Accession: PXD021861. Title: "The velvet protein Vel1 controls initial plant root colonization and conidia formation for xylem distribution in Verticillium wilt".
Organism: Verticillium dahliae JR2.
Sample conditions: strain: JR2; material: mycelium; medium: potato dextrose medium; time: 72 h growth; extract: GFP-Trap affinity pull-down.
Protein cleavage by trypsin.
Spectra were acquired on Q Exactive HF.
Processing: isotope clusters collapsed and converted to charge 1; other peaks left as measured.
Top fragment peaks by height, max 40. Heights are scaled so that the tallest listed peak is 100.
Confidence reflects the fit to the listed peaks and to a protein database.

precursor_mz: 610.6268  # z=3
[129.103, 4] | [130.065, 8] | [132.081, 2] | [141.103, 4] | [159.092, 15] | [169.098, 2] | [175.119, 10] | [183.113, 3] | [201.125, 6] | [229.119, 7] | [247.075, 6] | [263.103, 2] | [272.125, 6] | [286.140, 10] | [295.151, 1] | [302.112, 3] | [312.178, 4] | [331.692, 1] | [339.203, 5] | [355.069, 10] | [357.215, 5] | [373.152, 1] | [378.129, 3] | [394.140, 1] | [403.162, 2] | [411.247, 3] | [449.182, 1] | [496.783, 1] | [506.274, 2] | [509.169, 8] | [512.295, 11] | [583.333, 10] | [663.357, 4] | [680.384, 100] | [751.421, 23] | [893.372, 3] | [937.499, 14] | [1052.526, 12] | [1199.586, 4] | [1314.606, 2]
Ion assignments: 175.119 (y(1) +R), 312.178 (y(2) +H), 411.247 (y(3) +V), 512.295 (y(4) +T), 583.333 (y(5) +A), 680.384 (y(6) +P), 751.421 (y(7) +A), 937.499 (y(8) +W), 1052.526 (y(9) +D), 1199.586 (y(10) +F), 229.119 (b(2) +ID), 286.140 (b(3) +G), 893.372 (b(8)), 295.151 (y(2)-NH3), 663.357 (y(6)-NH3), 331.692 (y(6)-H2O++), 201.125 (a(2)), 141.103 (internal AP-CO), 169.098 (internal AP), 247.075 (internal MD), 263.103 (internal DF), 272.125 (internal DGV), 302.112 (internal DW), 373.152 (internal DWA), 378.129 (internal DFD), 394.140 (internal MDF), 403.162 (internal DGVM), 449.182 (internal FDW), 506.274 (internal PATVH), 509.169 (internal MDFD), 159.092 (imm. W)
Peptide candidates:
* IDGVMDFDWAPATVHR: 99%
Mass error: +1.0 ppm | Matched intensity: 87% | Cleavages seen: 12 of 15 | Source protein: Eukaryotic translation initiation factor 3 subunit B (PRT1, A0A2J8DTU9) | Taxon: Verticillium dahliae | Precursor neutral mass: 1828.859 Da | Residues whose order the peaks leave open: I1-D2, V4-D6